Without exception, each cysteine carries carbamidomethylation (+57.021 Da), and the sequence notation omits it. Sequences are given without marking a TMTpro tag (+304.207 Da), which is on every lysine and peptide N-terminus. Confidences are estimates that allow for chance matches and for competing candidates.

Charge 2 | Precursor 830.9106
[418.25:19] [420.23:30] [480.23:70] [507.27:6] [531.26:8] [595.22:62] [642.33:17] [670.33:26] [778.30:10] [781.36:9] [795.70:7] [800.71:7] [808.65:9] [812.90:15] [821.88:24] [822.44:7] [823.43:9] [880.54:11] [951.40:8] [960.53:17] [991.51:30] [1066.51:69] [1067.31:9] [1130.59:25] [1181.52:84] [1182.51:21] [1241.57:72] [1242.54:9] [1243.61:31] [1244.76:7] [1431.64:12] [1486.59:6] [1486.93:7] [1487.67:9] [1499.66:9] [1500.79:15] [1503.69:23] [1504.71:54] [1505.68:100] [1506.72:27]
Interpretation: DSYPIADDGTFR, 0.99
Mods: only the fixed ones | Elemental formula: C67[13C]7H110N16[15N]2O25 | Precursor mass error: +0.1 ppm | Explained intensity: 57% | Cleavages seen: 8 of 11 | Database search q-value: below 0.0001 | Species: Streptomyces formicae | Order not shown by the fragments: P4-I5, G9-F11
Peak labels:
[418.25:19](unassigned) [420.23:30](b1) [480.23:70](y4) [507.27:6](b2) [531.26:8](unassigned) [595.22:62](y5) [642.33:17](a3) [670.33:26](b3) [778.30:10](unassigned) [781.36:9](y7) [795.70:7](unassigned) [800.71:7](unassigned) [808.65:9](unassigned) [812.90:15](unassigned) [821.88:24](prec-H2O²⁺) [822.44:7](unassigned) [823.43:9](unassigned) [880.54:11](b5) [951.40:8](b6) [960.53:17](unassigned) [991.51:30](y9) [1066.51:69](b7) [1067.31:9](b7 M+1) [1130.59:25](unassigned) [1181.52:84](b8) [1182.51:21](b8 M+1) [1241.57:72](y11) [1242.54:9](y11 M+1) [1243.61:31](unassigned) [1244.76:7](unassigned) [1431.64:12](unassigned) [1486.59:6](b11) [1486.93:7](unassigned) [1487.67:9](unassigned) [1499.66:9](unassigned) [1500.79:15](unassigned) [1503.69:23](unassigned) [1504.71:54](unassigned) [1505.68:100](unassigned) [1506.72:27](unassigned)

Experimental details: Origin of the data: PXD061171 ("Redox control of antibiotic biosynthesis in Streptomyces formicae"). The sample analysed here came from Streptomyces formicae. Digest: trypsin. Spectra were recorded on Orbitrap Eclipse using CID fragmentation. The fragment scans are low resolution (about ±0.5 m/z).